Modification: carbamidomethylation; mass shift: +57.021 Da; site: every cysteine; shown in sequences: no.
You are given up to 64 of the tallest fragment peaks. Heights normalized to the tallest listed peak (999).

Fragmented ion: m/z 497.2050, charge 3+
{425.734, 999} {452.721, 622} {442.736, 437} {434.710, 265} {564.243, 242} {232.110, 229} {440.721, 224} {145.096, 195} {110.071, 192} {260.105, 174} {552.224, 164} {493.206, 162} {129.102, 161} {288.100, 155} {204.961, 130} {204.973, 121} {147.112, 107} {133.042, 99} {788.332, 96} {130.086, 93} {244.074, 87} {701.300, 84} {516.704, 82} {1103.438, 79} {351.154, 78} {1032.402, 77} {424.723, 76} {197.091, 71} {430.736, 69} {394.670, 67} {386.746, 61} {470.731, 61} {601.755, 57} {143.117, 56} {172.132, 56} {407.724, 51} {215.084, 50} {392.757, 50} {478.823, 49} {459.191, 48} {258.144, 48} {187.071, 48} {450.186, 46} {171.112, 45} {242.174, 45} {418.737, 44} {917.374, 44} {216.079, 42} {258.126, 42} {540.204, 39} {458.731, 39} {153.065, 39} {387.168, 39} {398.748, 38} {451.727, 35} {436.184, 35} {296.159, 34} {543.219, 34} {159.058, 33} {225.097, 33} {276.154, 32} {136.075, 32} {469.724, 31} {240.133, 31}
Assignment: [+26.0157]-TCVADESHAGCEK [strong, 85%]
Modified residues: an acetaldehyde adduct on the N-terminus
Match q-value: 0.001
Protein: Albumin (ALB, P02769)
Location: 76-88
Neutral mass: 1488.593 Da
Ion assignments: [(147.112, "y1"), (276.154, "y2"), (436.184, "y3"), (493.206, "y4"), (564.243, "y5"), (701.300, "y6"), (351.154, "y6++"), (788.332, "y7"), (394.670, "y7++"), (917.374, "y8"), (459.191, "y8++"), (1032.402, "y9"), (516.704, "y9++"), (1103.438, "y10"), (552.224, "y10++"), (601.755, "y11++"), (288.100, "b2"), (387.168, "b3"), (129.102, "y1-H2O"), (130.086, "y1-NH3"), (258.144, "y2-H2O"), (450.186, "y8-H2O++"), (543.219, "y10-H2O++"), (260.105, "a2"), (110.071, "immonium H"), (133.042, "immonium C(cam)")]

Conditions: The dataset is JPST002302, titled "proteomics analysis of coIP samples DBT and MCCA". This one is from Mus musculus. Experimental condition: genotype: wild type; treatment: anti-DBT antibody pull-down. Digest: trypsin. Acquisition: HCD on Q Exactive.